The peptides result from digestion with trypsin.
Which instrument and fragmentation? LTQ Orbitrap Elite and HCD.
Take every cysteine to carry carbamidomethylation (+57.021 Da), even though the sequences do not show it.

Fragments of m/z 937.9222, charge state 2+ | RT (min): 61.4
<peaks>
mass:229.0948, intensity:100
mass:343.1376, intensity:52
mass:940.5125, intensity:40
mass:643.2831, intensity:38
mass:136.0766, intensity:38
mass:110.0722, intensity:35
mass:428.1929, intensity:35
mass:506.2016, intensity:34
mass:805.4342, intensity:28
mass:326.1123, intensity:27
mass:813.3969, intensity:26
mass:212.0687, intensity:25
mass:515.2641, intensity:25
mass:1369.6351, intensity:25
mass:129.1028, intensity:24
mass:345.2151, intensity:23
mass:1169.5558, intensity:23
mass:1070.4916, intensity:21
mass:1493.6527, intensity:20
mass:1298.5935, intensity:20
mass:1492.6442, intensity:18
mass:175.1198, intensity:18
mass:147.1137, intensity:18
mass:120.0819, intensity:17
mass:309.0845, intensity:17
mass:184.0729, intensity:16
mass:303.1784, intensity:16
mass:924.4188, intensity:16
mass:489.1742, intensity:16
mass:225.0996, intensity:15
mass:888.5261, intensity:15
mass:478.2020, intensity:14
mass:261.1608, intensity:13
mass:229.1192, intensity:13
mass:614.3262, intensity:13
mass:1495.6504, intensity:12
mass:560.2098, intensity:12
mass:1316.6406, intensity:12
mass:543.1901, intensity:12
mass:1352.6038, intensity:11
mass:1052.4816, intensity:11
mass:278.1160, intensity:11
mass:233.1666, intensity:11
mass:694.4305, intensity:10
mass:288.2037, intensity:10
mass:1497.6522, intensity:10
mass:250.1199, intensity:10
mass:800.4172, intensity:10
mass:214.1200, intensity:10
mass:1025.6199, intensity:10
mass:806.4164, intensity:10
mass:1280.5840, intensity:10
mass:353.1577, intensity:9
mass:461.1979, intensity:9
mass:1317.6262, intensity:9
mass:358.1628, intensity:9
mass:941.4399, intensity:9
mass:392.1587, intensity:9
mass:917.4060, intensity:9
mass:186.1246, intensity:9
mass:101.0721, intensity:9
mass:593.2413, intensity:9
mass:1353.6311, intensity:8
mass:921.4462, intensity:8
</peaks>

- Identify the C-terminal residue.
  N = asparagine.

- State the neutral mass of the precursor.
  Taking the proton mass 1.00728 off the m/z and then multiplying by 2 gives 1873.830 Da.

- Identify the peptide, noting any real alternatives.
  NNNYAEVEQGISQHSAN, probability 99%

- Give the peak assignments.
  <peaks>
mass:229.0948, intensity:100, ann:b2
mass:343.1376, intensity:52, ann:b3
mass:940.5125, intensity:40, ann:n/a
mass:643.2831, intensity:38, ann:y6
mass:136.0766, intensity:38, ann:imm. Y
mass:110.0722, intensity:35, ann:imm. H
mass:428.1929, intensity:35, ann:y4
mass:506.2016, intensity:34, ann:b4
mass:805.4342, intensity:28, ann:n/a
mass:326.1123, intensity:27, ann:b3-NH3
mass:813.3969, intensity:26, ann:y8
mass:212.0687, intensity:25, ann:b2-NH3
mass:515.2641, intensity:25, ann:n/a
mass:1369.6351, intensity:25, ann:y13
mass:129.1028, intensity:24, ann:n/a
mass:345.2151, intensity:23, ann:n/a
mass:1169.5558, intensity:23, ann:y11
mass:1070.4916, intensity:21, ann:y10
mass:1493.6527, intensity:20, ann:n/a
mass:1298.5935, intensity:20, ann:y12
mass:1492.6442, intensity:18, ann:n/a
mass:175.1198, intensity:18, ann:n/a
mass:147.1137, intensity:18, ann:n/a
mass:120.0819, intensity:17, ann:n/a
mass:309.0845, intensity:17, ann:n/a
mass:184.0729, intensity:16, ann:n/a
mass:303.1784, intensity:16, ann:n/a
mass:924.4188, intensity:16, ann:y9-NH3
mass:489.1742, intensity:16, ann:b4-NH3
mass:225.0996, intensity:15, ann:HS internal
mass:888.5261, intensity:15, ann:n/a
mass:478.2020, intensity:14, ann:n/a
mass:261.1608, intensity:13, ann:n/a
mass:229.1192, intensity:13, ann:EV internal
mass:614.3262, intensity:13, ann:n/a
mass:1495.6504, intensity:12, ann:n/a
mass:560.2098, intensity:12, ann:b5-NH3
mass:1316.6406, intensity:12, ann:n/a
mass:543.1901, intensity:12, ann:n/a
mass:1352.6038, intensity:11, ann:y13-NH3
mass:1052.4816, intensity:11, ann:y10-H2O
mass:278.1160, intensity:11, ann:NY internal
mass:233.1666, intensity:11, ann:n/a
mass:694.4305, intensity:10, ann:n/a
mass:288.2037, intensity:10, ann:n/a
mass:1497.6522, intensity:10, ann:n/a
mass:250.1199, intensity:10, ann:NY-CO internal
mass:800.4172, intensity:10, ann:n/a
mass:214.1200, intensity:10, ann:n/a
mass:1025.6199, intensity:10, ann:n/a
mass:806.4164, intensity:10, ann:n/a
mass:1280.5840, intensity:10, ann:y12-H2O
mass:353.1577, intensity:9, ann:SQH internal
mass:461.1979, intensity:9, ann:n/a
mass:1317.6262, intensity:9, ann:n/a
mass:358.1628, intensity:9, ann:EVE internal
mass:941.4399, intensity:9, ann:y9
mass:392.1587, intensity:9, ann:NNY internal
mass:917.4060, intensity:9, ann:n/a
mass:186.1246, intensity:9, ann:n/a
mass:101.0721, intensity:9, ann:imm. Q
mass:593.2413, intensity:9, ann:n/a
mass:1353.6311, intensity:8, ann:n/a
mass:921.4462, intensity:8, ann:n/a
</peaks>

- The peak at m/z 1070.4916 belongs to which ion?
  Ion y10 is the peak at m/z 1070.4916: the last 10 residues (EQGISQHSAN), charge 1+.

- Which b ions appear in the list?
  b2, b3 and b4.

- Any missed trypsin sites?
  No missed sites.

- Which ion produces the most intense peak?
  Peak at m/z 229.0948, assigned b2: the first 2 residues (NN), charge 1+.